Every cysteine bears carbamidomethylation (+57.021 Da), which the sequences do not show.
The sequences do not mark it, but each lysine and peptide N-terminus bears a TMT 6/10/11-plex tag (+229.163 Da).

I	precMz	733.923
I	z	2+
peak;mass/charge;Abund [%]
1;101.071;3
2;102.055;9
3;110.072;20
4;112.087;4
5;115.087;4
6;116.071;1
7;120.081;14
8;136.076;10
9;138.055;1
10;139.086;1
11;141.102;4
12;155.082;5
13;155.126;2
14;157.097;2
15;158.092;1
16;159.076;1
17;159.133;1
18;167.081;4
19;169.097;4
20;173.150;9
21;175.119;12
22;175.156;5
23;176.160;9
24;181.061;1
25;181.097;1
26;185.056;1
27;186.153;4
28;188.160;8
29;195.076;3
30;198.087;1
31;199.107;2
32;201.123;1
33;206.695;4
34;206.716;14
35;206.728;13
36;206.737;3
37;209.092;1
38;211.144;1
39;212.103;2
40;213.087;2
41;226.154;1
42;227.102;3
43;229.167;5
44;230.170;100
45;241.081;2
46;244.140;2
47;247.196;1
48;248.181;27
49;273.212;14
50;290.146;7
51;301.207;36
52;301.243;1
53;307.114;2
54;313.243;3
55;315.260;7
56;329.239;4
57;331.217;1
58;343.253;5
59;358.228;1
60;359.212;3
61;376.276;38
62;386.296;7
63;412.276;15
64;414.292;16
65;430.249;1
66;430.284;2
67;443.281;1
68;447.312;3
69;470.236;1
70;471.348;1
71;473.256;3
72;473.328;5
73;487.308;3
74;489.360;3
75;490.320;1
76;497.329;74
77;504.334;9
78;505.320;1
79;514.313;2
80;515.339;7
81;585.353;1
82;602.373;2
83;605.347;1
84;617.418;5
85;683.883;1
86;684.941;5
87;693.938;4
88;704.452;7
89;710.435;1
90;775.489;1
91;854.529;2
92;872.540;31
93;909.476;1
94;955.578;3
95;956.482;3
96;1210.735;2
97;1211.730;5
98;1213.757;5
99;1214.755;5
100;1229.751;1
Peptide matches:
  ALT(+79.97)PASLQK (near certain)
Formula: C57[13C]8H114N13[15N]2O20P | Organism: Homo sapiens
Interpreted peaks:
y_1	376.28
y_2	504.33
y_3	617.42
y_4	704.45
y_5	775.49
y_6	872.54
b_1	301.21
b_2	414.29
y_2-17	487.31
y_6-18	854.53
y_7-98	955.58
b_3-98	497.33
a_1	273.21
a_2	386.30
parent-98^2	684.94
imm(Q)	101.07
intact tag	230.17

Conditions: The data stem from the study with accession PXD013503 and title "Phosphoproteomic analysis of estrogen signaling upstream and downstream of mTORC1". The sample under study is from Homo sapiens. Sample details: strain: MCF-7; material: cells; mixed conditions: estrogen; estrogen plus rapamycin. The data come from Q Exactive.